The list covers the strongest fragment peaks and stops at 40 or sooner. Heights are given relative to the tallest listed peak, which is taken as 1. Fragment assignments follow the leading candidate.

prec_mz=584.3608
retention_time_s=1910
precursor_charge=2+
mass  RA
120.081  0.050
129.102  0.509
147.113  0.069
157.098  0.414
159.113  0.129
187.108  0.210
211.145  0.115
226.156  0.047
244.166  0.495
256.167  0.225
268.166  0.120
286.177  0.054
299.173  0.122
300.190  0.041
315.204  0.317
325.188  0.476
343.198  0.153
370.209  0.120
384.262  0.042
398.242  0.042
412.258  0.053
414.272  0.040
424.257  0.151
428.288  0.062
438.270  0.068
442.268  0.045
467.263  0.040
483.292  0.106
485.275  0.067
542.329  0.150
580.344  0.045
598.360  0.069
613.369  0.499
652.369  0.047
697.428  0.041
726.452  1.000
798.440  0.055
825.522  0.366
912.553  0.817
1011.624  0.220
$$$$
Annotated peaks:
726.452	y7
912.553	y9
129.102	a2
613.369	y6
244.166	y2
325.188	b4-H2O
157.098	b2
825.522	y8
315.204	y3
256.167	b3
1011.624	y10
187.108	int. VS
343.198	b4
424.257	b5-H2O
542.329	y5
159.113	int. VS-CO
299.173	int. IAN
370.209	int. ANIA
268.166	int. VVS-H2O
147.113	y1
428.288	y4
286.177	int. VVS
412.258	int. IANI
226.156	y2-H2O
442.268	b5
398.242	int. VIAN
300.190	int. SVI
414.272	a5
Rank 1: GVVSVIANIAPK
Conf.: confident
Mods: none
Theoretical neutral mass: 1166.7023 Da
Order not shown by the fragments: G1-V2

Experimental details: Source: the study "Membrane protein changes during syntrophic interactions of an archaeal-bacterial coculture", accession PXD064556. Species listed for the study: Nitratidesulfovibrio vulgaris str. Hildenborough and Methanococcus maripaludis S2. Digestion: trypsin. Instrument: Orbitrap Exploris 480, HCD.